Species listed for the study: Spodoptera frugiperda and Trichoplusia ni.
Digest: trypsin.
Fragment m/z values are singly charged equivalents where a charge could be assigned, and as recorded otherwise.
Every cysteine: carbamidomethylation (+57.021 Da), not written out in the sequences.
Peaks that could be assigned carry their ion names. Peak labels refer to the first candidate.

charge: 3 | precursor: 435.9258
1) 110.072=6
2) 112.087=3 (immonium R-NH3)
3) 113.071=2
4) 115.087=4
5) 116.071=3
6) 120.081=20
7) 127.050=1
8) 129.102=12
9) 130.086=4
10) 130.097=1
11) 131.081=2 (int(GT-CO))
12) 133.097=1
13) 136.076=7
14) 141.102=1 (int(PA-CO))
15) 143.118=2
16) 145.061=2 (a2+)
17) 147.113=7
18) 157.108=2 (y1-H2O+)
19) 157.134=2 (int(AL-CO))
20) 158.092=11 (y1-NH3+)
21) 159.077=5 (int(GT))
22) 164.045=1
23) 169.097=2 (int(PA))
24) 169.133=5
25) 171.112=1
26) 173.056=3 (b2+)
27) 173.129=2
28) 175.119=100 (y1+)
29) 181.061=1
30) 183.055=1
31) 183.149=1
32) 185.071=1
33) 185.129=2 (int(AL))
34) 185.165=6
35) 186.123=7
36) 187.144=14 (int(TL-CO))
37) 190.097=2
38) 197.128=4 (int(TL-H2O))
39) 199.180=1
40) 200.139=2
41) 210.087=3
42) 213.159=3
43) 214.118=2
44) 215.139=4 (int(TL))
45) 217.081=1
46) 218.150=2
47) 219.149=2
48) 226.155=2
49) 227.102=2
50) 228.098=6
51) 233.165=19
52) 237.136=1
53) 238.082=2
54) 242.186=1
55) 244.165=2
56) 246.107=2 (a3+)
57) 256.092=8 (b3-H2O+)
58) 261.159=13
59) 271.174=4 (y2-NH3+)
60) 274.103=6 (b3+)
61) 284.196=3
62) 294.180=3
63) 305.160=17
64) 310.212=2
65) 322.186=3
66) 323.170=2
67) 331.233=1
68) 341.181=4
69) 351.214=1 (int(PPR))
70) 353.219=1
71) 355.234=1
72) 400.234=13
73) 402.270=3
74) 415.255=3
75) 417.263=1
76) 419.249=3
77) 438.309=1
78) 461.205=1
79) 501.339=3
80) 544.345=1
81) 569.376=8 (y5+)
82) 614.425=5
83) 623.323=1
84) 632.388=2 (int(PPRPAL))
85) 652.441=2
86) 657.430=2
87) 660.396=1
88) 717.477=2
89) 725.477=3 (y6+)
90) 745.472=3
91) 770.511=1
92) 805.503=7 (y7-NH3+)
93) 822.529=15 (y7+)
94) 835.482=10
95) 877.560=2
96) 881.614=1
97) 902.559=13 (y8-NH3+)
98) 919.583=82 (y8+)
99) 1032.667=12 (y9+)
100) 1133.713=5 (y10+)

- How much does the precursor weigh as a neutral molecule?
  1304.756 Da. Working: subtract the proton mass 1.00728 from the m/z, then multiply by 3.

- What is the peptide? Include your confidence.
  1. DGTLPPRPALLR - confident, 99%

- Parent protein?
  COP9 signalosome complex subunit 6 (LOC118262675, A0A2H1WXD9, Spodoptera frugiperda), residues 262 to 273.

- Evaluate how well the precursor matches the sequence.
  Error in ppm: -0.7 (calculated m/z 435.9261).